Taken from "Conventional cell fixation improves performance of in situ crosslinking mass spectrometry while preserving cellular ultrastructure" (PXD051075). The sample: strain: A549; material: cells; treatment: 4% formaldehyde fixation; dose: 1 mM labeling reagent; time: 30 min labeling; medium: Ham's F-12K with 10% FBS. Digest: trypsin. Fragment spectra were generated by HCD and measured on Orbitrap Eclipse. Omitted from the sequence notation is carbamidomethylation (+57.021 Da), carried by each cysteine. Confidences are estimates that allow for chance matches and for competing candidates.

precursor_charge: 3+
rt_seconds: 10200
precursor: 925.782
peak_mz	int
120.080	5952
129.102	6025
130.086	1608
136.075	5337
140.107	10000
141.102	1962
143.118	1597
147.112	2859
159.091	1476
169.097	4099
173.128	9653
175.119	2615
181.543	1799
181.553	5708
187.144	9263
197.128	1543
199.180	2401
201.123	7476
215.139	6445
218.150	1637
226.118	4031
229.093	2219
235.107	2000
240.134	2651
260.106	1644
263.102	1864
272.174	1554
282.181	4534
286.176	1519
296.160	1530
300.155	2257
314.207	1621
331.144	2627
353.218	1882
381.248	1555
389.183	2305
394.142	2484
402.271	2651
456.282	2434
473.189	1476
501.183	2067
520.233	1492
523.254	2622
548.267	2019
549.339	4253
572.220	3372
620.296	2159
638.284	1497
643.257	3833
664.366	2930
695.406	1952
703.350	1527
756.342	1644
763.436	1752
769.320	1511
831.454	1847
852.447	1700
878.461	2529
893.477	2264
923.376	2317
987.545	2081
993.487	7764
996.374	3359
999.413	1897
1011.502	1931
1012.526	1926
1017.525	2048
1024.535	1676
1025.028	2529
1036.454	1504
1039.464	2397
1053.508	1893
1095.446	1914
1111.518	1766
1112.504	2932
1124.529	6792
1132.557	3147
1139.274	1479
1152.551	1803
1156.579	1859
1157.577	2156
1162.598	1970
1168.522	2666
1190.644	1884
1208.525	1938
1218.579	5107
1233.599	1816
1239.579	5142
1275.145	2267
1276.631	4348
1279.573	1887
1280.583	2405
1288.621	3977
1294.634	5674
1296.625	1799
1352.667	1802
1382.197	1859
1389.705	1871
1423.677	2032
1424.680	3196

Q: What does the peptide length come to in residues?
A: Residues: 25.

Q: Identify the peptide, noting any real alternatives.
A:
1) TVLSANADHMAQIEGLMDDVDFK[Propionyl]AK	probable, 90%

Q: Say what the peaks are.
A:
173.128: a2
993.487: y8
201.123: b2
1124.529: y9
129.102: y1-H2O
120.080: imm F
1294.634: y11
1239.579: b12
1276.631: y11-H2O
549.339: y4
1424.680: y12 M+1
664.366: y5
147.112: y1
402.271: y3
331.144: MAQ internal
878.461: y7
300.155: IEG internal
620.296: b12^2+
1423.677: y12
1352.667: b13
1111.518: b11
763.436: y6
218.150: y2
314.207: b3
130.086: y1-NH3

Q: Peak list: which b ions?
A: b2, b3, b11, b12 and b13.

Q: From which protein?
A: Hypoxia up-regulated protein 1 (HYOU1, Q9Y4L1, Homo sapiens), residues 318 to 342.

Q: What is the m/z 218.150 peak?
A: That peak, m/z 218.150, is y2: the last 2 residues (AK), charge 1+.